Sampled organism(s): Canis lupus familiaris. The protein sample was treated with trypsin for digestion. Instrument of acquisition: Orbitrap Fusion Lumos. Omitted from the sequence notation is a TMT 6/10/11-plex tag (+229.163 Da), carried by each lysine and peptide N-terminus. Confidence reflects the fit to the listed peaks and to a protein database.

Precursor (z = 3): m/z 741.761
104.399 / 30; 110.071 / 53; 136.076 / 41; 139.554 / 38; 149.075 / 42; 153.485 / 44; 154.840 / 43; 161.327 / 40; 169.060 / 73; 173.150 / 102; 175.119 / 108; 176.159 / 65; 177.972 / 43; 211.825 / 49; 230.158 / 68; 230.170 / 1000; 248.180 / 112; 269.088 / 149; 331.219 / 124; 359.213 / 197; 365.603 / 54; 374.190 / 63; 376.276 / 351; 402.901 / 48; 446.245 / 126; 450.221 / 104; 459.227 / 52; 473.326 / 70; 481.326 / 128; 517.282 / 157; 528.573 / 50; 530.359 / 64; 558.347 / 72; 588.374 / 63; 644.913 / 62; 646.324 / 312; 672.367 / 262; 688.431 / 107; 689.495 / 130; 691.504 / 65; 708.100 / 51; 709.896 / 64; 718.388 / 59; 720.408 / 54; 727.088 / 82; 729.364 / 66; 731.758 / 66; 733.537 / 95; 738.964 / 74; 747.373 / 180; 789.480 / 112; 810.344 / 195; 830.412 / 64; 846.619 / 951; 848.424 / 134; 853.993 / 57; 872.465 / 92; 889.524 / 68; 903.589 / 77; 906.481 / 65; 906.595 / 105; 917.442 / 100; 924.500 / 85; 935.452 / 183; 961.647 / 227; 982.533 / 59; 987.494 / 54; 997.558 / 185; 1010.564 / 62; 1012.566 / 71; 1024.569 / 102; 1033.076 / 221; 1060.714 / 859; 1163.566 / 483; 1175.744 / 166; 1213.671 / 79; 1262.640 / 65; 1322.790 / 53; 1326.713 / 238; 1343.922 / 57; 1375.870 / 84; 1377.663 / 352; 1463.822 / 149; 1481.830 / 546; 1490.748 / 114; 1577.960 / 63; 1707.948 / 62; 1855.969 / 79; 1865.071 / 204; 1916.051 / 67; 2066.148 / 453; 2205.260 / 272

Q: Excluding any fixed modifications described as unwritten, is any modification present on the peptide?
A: Negative.

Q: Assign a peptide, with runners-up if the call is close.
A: {"ESAETTSIDVDLKK": 0.99}

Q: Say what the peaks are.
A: 230.170 tag ion; 331.219 a1+; 359.213 b1+; 376.276 y1+; 446.245 b2+; 481.326 y4++; 517.282 b3+; 588.374 y6++; 644.913 y7++; 646.324 b4+; 688.431 y8++; 729.364 b5-H2O+; 733.537 y2+; 738.964 y9++; 747.373 b5+; 789.480 y10++; 830.412 b6-H2O+; 846.619 y3+; 848.424 b6+; 853.993 y11++; 889.524 y12++; 917.442 b7-H2O+; 924.500 b13++; 935.452 b7+; 961.647 y4+; 1060.714 y5+; 1163.566 b9+; 1175.744 y6+; 1262.640 b10+; 1375.870 y8+; 1377.663 b11+; 1490.748 b12+; 1577.960 y10+; 1865.071 y13+

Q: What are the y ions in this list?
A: y1, y2, y3, y4, y5, y6, y7, y8, y9, y10, y11, y12 and y13.

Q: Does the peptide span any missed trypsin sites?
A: 1 altogether: after K13.

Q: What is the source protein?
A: HECT and RLD domain containing E3 ubiquitin protein ligase family member 6 (HERC6, A0A8P0NBV1), residues 425 to 438.

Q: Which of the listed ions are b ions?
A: b1, b2, b3, b4, b5, b6, b7, b9, b10, b11, b12 and b13.